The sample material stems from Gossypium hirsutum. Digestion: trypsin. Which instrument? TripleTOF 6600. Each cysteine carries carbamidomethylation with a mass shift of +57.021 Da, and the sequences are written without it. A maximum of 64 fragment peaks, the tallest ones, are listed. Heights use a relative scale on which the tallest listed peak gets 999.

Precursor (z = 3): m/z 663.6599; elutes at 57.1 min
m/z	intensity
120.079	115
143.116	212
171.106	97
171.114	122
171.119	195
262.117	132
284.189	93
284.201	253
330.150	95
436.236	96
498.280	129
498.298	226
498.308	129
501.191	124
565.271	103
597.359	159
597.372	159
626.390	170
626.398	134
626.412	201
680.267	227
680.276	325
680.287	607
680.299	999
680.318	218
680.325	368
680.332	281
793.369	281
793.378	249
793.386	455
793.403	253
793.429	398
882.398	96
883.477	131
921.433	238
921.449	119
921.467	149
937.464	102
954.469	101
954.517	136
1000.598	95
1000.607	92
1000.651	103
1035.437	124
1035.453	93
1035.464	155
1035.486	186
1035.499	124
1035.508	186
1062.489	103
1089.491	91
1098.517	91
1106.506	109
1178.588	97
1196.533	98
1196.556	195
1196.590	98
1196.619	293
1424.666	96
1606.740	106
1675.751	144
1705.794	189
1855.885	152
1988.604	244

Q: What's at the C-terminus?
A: The residue is arginine (R).

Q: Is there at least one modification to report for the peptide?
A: No, nothing to report.

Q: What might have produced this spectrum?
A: VALVDVGNDANQLDENFR (0.99)

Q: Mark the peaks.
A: 120.08 [immonium F] | 143.12 [a2] | 171.11 [b2] | 284.20 [b3] | 436.24 [y3] | 498.30 [b5] | 565.27 [y4] | 597.36 [b6] | 680.30 [y5] | 793.39 [y6] | 921.45 [y7] | 937.46 [b10-NH3] | 1035.49 [y8] | 1089.49 [y9-NH3] | 1106.51 [y9] | 1178.59 [b12-H2O] | 1196.59 [b12] | 1606.74 [y14] | 1705.79 [y15]

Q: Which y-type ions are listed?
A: y3, y4, y5, y6, y7, y8, y9, y14 and y15.

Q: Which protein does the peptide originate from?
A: Legumin B (LEGB, P09800), residues 180 to 197; it is shared, with other genes numbering 1.

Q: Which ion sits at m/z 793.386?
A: The peak at m/z 793.386 is assigned to y6, which represents the last 6 residues (LDENFR), charge 1+.

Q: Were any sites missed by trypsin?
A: Count: 0.